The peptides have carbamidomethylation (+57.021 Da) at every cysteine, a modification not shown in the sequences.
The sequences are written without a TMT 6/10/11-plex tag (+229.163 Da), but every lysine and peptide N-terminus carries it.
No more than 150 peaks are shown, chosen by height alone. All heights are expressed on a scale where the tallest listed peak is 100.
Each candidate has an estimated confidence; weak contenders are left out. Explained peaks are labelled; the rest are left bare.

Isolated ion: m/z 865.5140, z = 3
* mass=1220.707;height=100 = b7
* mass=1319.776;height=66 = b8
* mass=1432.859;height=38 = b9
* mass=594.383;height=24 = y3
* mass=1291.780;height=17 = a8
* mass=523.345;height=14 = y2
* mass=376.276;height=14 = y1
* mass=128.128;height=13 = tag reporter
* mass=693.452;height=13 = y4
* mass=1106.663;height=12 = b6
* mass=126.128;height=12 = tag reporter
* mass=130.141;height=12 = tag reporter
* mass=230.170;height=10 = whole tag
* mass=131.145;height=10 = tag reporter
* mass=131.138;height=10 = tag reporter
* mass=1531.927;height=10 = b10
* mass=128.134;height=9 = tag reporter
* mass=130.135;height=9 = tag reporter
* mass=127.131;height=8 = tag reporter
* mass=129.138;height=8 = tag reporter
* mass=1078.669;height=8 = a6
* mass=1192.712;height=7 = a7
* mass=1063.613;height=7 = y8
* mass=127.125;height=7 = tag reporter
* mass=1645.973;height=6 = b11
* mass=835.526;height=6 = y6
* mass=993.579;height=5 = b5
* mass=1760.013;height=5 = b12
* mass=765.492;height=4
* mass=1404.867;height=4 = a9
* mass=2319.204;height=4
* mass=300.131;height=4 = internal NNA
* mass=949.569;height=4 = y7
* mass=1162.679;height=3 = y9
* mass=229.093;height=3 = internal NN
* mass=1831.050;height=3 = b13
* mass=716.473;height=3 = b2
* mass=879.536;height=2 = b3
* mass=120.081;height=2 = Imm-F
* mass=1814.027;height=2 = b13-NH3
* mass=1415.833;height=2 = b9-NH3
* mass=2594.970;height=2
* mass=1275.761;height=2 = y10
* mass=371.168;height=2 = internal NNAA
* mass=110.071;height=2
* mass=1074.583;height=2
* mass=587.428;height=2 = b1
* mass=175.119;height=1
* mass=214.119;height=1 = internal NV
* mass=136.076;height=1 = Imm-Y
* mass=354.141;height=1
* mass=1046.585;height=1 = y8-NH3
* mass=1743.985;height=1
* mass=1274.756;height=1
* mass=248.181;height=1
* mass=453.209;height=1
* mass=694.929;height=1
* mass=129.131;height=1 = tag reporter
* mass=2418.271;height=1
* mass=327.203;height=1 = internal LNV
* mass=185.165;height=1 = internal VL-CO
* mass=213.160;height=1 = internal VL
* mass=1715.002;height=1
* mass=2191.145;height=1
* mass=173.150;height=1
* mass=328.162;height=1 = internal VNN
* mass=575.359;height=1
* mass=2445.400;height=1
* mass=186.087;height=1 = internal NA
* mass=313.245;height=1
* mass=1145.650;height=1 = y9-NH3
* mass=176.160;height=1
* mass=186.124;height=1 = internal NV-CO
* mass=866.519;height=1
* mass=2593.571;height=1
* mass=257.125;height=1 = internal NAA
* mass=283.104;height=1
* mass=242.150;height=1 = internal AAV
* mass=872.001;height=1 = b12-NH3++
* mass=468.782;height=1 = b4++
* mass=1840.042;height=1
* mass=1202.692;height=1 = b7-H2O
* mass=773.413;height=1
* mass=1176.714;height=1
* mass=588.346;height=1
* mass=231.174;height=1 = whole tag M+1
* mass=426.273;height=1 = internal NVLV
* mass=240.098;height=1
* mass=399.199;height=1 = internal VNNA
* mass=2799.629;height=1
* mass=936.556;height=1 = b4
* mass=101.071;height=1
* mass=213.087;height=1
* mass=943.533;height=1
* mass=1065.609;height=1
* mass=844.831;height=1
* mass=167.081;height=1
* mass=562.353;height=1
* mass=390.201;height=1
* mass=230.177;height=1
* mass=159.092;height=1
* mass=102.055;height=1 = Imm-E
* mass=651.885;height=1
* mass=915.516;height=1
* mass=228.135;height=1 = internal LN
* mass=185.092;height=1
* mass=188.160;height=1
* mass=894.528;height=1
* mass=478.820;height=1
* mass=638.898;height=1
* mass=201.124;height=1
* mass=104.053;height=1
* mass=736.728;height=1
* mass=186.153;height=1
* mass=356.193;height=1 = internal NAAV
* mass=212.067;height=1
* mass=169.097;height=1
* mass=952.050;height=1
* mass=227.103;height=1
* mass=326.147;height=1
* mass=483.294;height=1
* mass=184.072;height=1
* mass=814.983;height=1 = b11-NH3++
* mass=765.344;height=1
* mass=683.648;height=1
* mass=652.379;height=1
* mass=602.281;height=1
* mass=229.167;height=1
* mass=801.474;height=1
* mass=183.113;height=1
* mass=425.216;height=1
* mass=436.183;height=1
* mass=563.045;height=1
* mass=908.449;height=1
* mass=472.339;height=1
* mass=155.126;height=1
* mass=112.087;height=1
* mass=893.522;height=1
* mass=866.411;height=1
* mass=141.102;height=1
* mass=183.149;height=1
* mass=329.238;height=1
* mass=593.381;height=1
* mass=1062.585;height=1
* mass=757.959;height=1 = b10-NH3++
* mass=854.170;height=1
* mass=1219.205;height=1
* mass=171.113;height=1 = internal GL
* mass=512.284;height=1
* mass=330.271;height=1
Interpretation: KEYGGLNVLVNNAAVAFK, probability 99%
Backbone bonds with an ion: 17 of 17
Protein: Carbonyl reductase [NADPH] 3 (CBR3, O75828)
Protein's organism: Homo sapiens
Stretches of unproven order: none

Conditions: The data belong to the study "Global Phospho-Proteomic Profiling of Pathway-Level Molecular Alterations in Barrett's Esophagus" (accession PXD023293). The sample was obtained from Homo sapiens. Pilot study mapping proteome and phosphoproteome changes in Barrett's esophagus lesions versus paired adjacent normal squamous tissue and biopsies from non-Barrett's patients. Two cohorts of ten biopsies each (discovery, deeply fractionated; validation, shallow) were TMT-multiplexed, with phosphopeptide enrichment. Biopsies lysed in 8 M urea, homogenized, reduced/alkylated, trypsin digested, TMT-11plex labelled and pooled; offline reverse-phase fractionation (discovery cohort); TiO2 phosphopeptide enrichment; Easy nLC 1200 nanoflow LC on Q Exactive HF-X, HCD; MaxQuant search. Sample details: material: esophageal biopsy; multiplexed: Barrett's esophagus, paired adjacent normal and non-Barrett's control biopsies. Digestion: trypsin. Spectrometer: Q Exactive HF-X. Fragment m/z values are singly charged equivalents where a charge could be assigned, and as recorded otherwise.